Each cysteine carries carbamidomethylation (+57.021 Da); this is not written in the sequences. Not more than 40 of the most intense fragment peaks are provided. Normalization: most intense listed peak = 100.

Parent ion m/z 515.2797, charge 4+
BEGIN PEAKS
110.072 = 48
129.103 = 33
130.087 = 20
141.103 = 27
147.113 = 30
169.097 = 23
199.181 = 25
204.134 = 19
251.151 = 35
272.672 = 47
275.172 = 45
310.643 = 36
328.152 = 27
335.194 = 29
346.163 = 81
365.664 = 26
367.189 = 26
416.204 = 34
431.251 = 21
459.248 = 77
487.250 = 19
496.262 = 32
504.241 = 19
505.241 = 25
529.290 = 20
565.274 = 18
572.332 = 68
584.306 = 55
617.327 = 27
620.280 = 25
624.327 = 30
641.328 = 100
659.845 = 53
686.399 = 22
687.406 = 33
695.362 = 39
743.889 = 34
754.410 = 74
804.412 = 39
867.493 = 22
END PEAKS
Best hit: AHHLLPAAGGQ[+0.9840]HLLGPPDGAK
Estimated confidence: near certain, 99%
Also possible: n/a
Theoretical neutral mass: 2057.0807 Da; Error: +4.4 ppm; Observed mass: 2057.090 Da; Order not shown by the fragments: A1-H3, G9-H12, P17-D18, G19-A20
Interpreted peaks: {"imm. H": 110.072, "y1-H2O": 129.103, "y1-NH3": 130.087, "int PA-CO": 141.103, "y1": 147.113, "int PA": 169.097, "int HL": 251.151, "y3": 275.172, "b3-H2O": 328.152, "b6²⁺": 335.194, "b3": 346.163, "a4": 431.251, "b4": 459.248, "y5": 487.250, "y16³⁺": 496.262, "b5": 572.332, "y6": 584.306, "y13²⁺": 624.327, "y7": 641.328, "y14²⁺": 659.845, "y15²⁺": 695.362, "y16²⁺": 743.889, "y8": 754.410, "y9": 867.493}

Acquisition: Sample organism: Homo sapiens. Tandem mass spectra were obtained by HCD.